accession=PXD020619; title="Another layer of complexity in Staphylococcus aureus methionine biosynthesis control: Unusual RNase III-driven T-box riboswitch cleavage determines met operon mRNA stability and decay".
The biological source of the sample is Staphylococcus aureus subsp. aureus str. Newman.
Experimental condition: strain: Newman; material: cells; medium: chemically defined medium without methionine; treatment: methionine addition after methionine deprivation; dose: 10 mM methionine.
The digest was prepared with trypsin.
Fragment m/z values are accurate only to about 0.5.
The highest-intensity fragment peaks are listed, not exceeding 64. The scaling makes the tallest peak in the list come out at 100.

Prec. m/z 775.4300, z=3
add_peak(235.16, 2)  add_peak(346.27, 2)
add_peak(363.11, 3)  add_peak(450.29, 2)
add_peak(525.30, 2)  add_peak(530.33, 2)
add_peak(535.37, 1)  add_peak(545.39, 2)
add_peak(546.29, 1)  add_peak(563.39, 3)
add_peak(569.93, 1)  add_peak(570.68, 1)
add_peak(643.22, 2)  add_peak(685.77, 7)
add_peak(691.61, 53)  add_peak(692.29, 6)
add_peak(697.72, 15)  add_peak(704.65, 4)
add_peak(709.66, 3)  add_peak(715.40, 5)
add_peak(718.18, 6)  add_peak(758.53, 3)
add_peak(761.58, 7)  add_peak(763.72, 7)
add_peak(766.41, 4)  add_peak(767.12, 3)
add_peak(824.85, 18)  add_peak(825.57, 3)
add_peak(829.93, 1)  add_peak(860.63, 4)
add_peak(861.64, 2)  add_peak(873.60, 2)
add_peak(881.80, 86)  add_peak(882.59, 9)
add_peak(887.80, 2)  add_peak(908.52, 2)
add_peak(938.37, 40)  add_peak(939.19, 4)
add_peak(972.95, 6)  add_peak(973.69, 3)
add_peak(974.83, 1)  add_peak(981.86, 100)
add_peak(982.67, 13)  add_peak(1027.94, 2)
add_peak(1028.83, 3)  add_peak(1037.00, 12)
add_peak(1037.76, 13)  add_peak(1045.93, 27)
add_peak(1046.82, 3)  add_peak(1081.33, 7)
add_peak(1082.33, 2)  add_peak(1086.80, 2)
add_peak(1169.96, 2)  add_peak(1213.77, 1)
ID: YAQSLNVNAH(cam)PVIVGPITFVK
Estimated confidence: moderate
Precursor neutral mass: 2323.268 Da
Fragment matches:
ion	m/z
b3	363.11
b5-H2O	545.39
b5	563.39
y19-H2O³⁺	691.61
y19³⁺	697.72
y6	704.65
y13²⁺	718.18
b7-H2O	758.53
y7	761.58
y15²⁺	824.85
y8	860.63
y8 isotope	861.64
b8-NH3	873.60
y16²⁺	881.80
y17²⁺	938.37
y9	973.69
y9 isotope	974.83
y18²⁺	981.86
y19-H2O²⁺ or y19-NH3²⁺	1037.00
y19²⁺	1045.93